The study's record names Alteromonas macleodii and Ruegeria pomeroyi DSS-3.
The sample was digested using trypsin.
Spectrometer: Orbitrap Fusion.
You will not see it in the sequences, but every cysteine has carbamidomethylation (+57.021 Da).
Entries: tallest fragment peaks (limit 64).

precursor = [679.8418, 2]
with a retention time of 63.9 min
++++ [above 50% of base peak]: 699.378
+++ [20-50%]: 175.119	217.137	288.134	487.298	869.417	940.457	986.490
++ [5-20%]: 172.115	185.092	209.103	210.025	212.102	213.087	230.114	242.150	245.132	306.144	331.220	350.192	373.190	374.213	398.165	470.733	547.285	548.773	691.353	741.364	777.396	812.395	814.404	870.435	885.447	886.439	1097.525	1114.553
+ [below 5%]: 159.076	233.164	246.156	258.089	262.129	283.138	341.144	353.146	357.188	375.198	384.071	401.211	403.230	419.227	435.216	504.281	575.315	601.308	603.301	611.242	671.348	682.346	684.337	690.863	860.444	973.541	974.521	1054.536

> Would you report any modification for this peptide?
No, none to report.

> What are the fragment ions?
175.119 y1, 940.457 y10, 869.417 y9, 288.134 b3-H2O, 470.733 y10^2, 741.364 y7, 306.144 b3, 812.395 b9, 547.285 b6, 242.150 internal LAG, 419.227 b4, 684.337 y6, 435.216 y9^2, 159.076 b2, 401.211 b4-H2O

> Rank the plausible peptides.
ASFLAGAGHSVADR
Posterior probability: 0.98
Probably co-isolated: MLQTADPDLAQR [z=2] - 245.132 b2, 373.190 b3, 374.213 y3, 487.298 y4, 699.378 y6, 814.404 y7, 986.490 y9